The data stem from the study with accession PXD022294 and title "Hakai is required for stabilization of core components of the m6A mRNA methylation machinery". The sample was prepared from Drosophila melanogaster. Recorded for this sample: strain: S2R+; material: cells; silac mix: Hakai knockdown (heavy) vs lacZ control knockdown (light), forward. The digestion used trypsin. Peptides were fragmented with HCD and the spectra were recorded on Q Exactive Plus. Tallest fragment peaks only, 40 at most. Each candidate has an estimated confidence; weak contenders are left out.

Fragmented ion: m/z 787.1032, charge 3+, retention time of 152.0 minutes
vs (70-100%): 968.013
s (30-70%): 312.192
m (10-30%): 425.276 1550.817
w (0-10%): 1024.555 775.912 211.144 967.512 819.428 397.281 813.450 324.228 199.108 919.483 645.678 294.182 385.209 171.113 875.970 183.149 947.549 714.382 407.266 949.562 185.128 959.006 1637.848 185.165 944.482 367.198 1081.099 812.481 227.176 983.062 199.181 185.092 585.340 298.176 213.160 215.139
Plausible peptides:
1. TPLLPSLSPYC[Nethylmaleimide]LK[Label:13C(6)15N(2)]VETWLR[Label:13C(6)15N(4)] | 0.99
Chemical formula: C98[13C]12H173N19[15N]6O29S; Error: +4.3 ppm; Bonds covered: 12 of 18; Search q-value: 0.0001; Protein match: Failed axon connections (fax, Q95RI5); Precursor neutral mass: 2358.288 Da
Fragment assignments: y15++ 968.013 | b3 312.192 | b4 425.276 | y11 1550.817 | y16++ 1024.555 | y11++ 775.912 | internal-PL 211.144 | y12++ 819.428 | a4 397.281 | y6 813.450 | internal-PLL 324.228 | b2 199.108 | y14++ 919.483 | b3-H2O 294.182 | internal-PSLS 385.209 | a2 171.113 | y13++ 875.970 | internal-PL-CO 183.149 | y5 714.382 | b4-H2O 407.266 | y7 949.562 | y1 185.128 | y15-H2O++ 959.006 | y12 1637.848 | y17++ 1081.099 | internal-LL 227.176 | internal-LL-CO 199.181 | internal-PS 185.092 | y4 585.340 | internal-LPS 298.176